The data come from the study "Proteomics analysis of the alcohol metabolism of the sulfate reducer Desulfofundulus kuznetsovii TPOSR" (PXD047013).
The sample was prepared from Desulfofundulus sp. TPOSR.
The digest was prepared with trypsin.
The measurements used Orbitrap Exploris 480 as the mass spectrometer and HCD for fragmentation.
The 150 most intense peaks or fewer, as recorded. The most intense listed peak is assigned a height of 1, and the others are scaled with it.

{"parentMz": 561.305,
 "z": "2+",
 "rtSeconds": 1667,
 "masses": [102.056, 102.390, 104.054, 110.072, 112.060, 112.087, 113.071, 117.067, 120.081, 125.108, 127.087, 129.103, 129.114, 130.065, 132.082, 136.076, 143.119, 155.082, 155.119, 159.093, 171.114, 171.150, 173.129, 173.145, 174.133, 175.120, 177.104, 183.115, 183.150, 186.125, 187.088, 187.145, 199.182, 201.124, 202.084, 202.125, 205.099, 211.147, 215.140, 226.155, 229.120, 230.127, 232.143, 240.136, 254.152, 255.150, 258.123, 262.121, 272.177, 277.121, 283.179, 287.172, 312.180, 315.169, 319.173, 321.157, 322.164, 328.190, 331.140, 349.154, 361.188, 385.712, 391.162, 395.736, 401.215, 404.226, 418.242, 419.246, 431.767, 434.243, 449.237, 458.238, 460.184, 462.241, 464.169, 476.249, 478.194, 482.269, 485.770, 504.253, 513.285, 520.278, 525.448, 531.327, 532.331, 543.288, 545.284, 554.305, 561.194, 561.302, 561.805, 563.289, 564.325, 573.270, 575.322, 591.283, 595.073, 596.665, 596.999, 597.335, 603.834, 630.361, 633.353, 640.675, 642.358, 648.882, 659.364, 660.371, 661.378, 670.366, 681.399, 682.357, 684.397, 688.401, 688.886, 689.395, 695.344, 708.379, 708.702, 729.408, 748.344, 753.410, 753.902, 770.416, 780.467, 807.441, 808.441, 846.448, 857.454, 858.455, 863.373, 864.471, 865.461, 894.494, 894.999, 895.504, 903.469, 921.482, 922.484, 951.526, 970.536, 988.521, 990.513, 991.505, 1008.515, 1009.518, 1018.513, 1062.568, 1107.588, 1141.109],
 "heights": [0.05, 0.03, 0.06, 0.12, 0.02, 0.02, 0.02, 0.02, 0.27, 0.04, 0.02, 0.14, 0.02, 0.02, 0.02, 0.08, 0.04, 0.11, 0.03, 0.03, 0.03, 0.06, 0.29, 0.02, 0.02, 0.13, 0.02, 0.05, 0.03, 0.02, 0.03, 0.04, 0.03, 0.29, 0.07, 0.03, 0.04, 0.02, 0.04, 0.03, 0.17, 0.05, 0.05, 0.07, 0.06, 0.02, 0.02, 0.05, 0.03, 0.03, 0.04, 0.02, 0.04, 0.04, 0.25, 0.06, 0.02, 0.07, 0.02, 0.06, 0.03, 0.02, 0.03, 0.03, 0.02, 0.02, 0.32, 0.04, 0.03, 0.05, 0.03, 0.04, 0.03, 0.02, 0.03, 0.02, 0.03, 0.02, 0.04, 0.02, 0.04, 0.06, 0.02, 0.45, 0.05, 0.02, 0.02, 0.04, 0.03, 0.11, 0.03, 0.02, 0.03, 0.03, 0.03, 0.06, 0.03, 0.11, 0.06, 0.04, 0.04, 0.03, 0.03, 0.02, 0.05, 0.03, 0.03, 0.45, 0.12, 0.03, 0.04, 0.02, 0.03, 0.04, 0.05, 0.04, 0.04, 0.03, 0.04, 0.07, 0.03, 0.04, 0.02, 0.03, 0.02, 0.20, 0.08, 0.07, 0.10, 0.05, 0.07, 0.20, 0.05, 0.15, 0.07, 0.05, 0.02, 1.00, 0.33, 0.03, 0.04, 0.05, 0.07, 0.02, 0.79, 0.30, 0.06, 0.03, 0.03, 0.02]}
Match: LSGGFELVSGR (confidence 99%)
Chemical formula: C49H80N14O16
Calculated mass: 1120.5877 Da
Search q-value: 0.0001
From protein: Transcription-repair-coupling factor (mfd, A0A1M6CV86)
Location: 461-471
Measured neutral mass: 1120.595 Da
Order taken from the database: none
Peak assignments:
m/z 175.12: y1
m/z 232.14: y2
m/z 319.17: y3
m/z 418.24: y4
m/z 531.33: y5
m/z 660.37: y6
m/z 807.44: y7
m/z 404.23: y7++
m/z 921.48: y9
m/z 1008.52: y10
m/z 201.12: b2
m/z 315.17: b4
m/z 462.24: b5
m/z 591.28: b6
m/z 401.22: y4-NH3
m/z 642.36: y6-H2O
m/z 846.45: y8-H2O
m/z 903.47: y9-H2O
m/z 990.51: y10-H2O
m/z 183.12: b2-H2O
m/z 240.14: b3-H2O
m/z 573.27: b6-H2O
m/z 173.13: a2
m/z 287.17: a4
m/z 434.24: a5
m/z 563.29: a6
m/z 561.30: precursor++
m/z 177.10: internal-GF-CO
m/z 202.08: internal-SGG
m/z 205.10: internal-GF
m/z 262.12: internal-GGF
m/z 277.12: internal-FE
m/z 349.15: internal-SGGF
m/z 391.16: internal-GGFE
m/z 102.06: imm. E
m/z 112.09: imm. R-NH3
m/z 120.08: imm. F
m/z 129.11: imm. R
m/z 174.13: a2 iso1
m/z 202.13: b2 iso1
m/z 419.25: y4 iso1
m/z 532.33: y5 iso1
m/z 561.81: precursor++ iso1
m/z 661.38: y6 iso1
m/z 808.44: y7 iso1
m/z 922.48: y9 iso1
m/z 1009.52: y10 iso1